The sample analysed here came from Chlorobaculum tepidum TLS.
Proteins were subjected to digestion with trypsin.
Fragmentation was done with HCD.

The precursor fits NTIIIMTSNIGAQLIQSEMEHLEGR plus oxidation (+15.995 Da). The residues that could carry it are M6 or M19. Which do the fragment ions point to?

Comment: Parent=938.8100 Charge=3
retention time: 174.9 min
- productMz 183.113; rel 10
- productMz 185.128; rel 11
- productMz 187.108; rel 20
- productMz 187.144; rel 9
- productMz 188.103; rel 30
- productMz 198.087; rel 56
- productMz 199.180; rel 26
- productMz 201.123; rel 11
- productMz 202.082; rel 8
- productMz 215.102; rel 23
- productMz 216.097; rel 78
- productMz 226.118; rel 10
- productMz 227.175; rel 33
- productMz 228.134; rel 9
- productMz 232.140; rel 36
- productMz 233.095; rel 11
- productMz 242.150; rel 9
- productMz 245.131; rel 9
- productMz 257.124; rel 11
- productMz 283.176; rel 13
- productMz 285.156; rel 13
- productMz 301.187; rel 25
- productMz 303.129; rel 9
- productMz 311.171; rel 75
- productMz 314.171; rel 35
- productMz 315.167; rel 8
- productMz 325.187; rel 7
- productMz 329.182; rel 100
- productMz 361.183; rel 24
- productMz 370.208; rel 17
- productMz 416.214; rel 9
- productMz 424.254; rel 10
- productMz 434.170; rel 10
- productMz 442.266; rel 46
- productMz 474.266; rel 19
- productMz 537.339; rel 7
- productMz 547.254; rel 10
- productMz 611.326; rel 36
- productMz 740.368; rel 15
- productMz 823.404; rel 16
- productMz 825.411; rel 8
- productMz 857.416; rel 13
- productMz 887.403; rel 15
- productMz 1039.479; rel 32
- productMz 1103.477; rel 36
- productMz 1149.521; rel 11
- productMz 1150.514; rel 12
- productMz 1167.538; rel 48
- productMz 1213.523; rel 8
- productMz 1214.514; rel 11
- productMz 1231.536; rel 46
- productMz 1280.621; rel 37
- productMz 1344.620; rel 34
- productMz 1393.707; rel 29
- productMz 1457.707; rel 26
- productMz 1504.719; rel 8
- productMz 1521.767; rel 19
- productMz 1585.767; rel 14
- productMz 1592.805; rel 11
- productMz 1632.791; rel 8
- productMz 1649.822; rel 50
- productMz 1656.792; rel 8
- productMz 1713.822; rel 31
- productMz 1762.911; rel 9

site: M19 | peptide: NTIIIMTSNIGAQLIQSEM(ox)EHLEGR. What is seen for y9 at 1103.477, y10 at 1231.536 and y11 at 1344.620 fits M19 and does not fit M6.

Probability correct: 99%
Identified fragments:
b3 329.182
b2 216.097
b3-H2O 311.171
b2-H2O 198.087
y15-CH4SO 1649.822
y10-CH4SO 1167.538
b4 442.266
y10 1231.536
y11-CH4SO 1280.621
y5 611.326
y2 232.140
y9 1103.477
y11 1344.620
int II 227.175
y9-CH4SO 1039.479
y15 1713.822
a2 188.103
y12-CH4SO 1393.707
int II-CO 199.180
y12 1457.707
a3 301.187
y3 361.183
y4 474.266
y13-CH4SO 1521.767
int IGAQ 370.208
y7-CH4SO 823.404
y7 887.403
y6 740.368
y13 1585.767
int NIG 285.156
y15^2 857.416
int GAQ 257.124
y14-CH4SO 1592.805
y10-NH3 1214.514
int MT 233.095
b4-H2O 424.254
int MTSN 434.170
int QL 242.150
int NI 228.134
int IM 245.131
y16-CH4SO 1762.911
int TSNI 416.214
int TSN 303.129
y15-CH4SO^2 825.411
int SNI 315.167
y10-H2O 1213.523
int SN 202.082
y14 1656.792
b5-H2O 537.339